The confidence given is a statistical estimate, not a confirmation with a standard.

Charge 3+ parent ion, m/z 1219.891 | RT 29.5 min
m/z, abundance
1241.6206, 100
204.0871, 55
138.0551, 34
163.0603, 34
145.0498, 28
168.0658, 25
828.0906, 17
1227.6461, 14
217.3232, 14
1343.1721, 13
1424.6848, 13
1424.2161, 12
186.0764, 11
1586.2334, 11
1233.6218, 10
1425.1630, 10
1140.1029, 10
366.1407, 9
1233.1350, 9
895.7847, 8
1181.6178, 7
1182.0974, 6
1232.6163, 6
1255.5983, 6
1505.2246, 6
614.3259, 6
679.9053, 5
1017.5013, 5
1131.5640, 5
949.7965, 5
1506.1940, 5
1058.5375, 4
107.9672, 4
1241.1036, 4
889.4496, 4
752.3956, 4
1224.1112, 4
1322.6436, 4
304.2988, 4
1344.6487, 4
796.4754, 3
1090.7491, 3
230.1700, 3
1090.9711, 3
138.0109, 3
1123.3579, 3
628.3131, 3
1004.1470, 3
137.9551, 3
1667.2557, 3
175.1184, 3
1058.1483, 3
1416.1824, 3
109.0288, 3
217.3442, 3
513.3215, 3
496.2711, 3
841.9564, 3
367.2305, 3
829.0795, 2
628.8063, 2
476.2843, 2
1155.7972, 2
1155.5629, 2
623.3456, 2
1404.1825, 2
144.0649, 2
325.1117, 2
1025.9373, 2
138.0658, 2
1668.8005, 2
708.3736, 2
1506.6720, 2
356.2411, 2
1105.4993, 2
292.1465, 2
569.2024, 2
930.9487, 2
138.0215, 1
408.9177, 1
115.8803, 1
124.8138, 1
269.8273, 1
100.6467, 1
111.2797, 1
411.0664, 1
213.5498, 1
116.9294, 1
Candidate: (+229.16)-HEN(+1378.48)NTNLPIQHEFSLTR (very likely)
Cleavages seen: 9 of 16 | Protein: Thy-1 membrane glycoprotein (Thy1, P01830)
What each peak is:
175.12	y1
476.28	y4
623.35	y5
752.40	y6
889.45	y7
1017.50	y8
1227.65	y10
614.33	y10 2+
367.23	b1
496.27	b2
1131.56	b8-H2O
138.06	oxonium HexNAc fragment
144.06	oxonium HexNAc fragment
168.07	oxonium HexNAc-2H2O
186.08	oxonium HexNAc-H2O
204.09	oxonium HexNAc
366.14	oxonium HexHexNAc
828.09	Y1 3+
895.78	Y2 3+
949.80	Y3 3+
1140.10	Y0 2+
1241.62	Y1 2+
1343.17	Y2 2+
1424.22	Y3 2+
1505.22	Y4 2+
1586.23	Y5 2+
230.17	cleaved tag

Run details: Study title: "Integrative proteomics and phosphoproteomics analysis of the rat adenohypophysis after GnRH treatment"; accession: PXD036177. Organism(s): Rattus norvegicus. The sample: material: adenohypophysis; multiplexed conditions: negative control and GnRH (gonadorelin) treated. Peptides were generated by digestion with trypsin. Mass spectrometer: Q Exactive HF. Fragmentation method: HCD.